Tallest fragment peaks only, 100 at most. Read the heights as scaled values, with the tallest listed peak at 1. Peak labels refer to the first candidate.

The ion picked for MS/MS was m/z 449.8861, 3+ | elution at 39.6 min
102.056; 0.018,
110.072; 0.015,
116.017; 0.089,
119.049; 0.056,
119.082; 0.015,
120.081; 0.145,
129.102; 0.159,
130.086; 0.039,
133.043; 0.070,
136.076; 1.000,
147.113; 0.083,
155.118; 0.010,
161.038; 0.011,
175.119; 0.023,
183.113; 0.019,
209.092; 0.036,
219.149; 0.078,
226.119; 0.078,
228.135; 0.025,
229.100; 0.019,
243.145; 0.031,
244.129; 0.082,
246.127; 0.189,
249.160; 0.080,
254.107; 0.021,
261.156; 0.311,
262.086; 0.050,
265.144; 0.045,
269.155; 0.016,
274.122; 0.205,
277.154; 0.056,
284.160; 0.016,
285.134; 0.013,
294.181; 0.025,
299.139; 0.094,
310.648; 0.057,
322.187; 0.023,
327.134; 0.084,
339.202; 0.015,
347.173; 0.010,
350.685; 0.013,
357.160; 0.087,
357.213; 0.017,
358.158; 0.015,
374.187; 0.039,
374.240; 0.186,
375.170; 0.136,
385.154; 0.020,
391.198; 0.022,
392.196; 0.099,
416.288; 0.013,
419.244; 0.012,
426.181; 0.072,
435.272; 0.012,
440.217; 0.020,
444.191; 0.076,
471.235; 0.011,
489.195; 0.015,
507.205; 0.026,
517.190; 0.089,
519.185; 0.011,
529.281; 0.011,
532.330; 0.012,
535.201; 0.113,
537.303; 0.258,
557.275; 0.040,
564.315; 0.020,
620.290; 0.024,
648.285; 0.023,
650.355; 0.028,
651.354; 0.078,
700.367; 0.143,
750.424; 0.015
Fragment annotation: 147.11 [y1 +K], 261.16 [y2 +N], 374.24 [y3 +L], 537.30 [y4 +Y], 269.16 [y4++], 700.37 [y5 +Y], 350.69 [y5++], 274.12 [b2 +C(+57.02)I], 375.17 [b3 +T], 535.20 [b4 +C(+57.02)], 648.29 [b5 +I], 129.10 [y1-H2O], 130.09 [y1-NH3], 243.15 [y2-H2O], 244.13 [y2-NH3], 357.21 [y3-NH3], 357.16 [b3-H2O], 517.19 [b4-H2O], 133.04 [a1], 246.13 [a2], 347.17 [a3], 507.21 [a4], 620.29 [a5], 228.14 [int LN], 249.16 [int IY-CO], 262.09 [int TC(+57.02)], 277.15 [int IY], 299.14 [int YY-CO], 327.13 [int YY], 391.20 [int YLN], 440.22 [int IYY], 136.08 [Imm-Y]
Proposed peptide: C(+57.02)ITC(+57.02)IYYLNK
Probability correct: 0.99
Other possibilities: none in contention
Modifications: carbamidomethylation on C1 and carbamidomethylation on C4; Monoisotopic mass: 1346.6363 Da; Backbone bonds with an ion: 8 of 9; Protein: Prolyl hydroxylase EGLN3 (EGLN3, Q9H6Z9); Species: Homo sapiens; Neutral mass: 1346.636 Da; Order not fixed by the main ion series: C1-I2

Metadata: Species of origin: Homo sapiens. Sample details: strain: HEK293T; medium: DMEM with 10% fetal calf serum and 2 mM glutamine; method: Q Exactive, HCD, label-free. The proteins were cleaved with trypsin. Peptide fragmentation: HCD.